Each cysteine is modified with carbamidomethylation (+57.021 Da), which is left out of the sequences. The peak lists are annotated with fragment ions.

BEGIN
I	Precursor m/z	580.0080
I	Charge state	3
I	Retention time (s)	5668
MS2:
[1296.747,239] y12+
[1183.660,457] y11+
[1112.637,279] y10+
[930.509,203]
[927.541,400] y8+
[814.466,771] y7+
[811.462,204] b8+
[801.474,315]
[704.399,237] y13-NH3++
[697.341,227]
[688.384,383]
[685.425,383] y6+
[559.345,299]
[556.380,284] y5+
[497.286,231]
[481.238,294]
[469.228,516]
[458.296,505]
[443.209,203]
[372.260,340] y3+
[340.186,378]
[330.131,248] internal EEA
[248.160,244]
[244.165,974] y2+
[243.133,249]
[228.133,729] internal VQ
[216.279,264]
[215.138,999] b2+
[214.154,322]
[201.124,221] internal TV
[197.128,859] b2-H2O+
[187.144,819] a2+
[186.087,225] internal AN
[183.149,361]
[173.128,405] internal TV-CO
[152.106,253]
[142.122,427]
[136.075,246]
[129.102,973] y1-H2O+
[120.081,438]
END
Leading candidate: LTVQIANALEEALKPK (prob. 99%)
Chemical formula: C78H136N20O24; Calculated mass: 1737.0036 Da; Error: -0.8 ppm; Explained intensity: 61%; Bond coverage: 10 of 15; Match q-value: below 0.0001; Protein: GTP cyclohydrolase 1 (folE, Q8DUG2); Location: 126-141; Organism: Streptococcus mutans; Measured neutral mass: 1737.002 Da; Order not shown by the fragments: L1-T2, V3-Q4, N7-A8, A12-L13, P15-K16
Probable co-eluting peptide: ELPLEEVEIETPITK (3+, m/z 580.65): 243.13 b2+, 248.16 y2+, 340.19 b3+, 458.30 y4+, 559.35 y5+, 688.38 y6+, 801.47 y7+, 930.51 y8+

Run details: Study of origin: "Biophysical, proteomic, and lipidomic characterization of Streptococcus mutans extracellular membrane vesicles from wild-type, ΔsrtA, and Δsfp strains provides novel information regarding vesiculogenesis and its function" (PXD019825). This one is from Streptococcus mutans serotype C. Recorded for this sample: material: cytoplasmic membrane; medium: Terleckyj defined medium; genotype: sfp deletion. The protease here was trypsin. The data come from Q Exactive HF.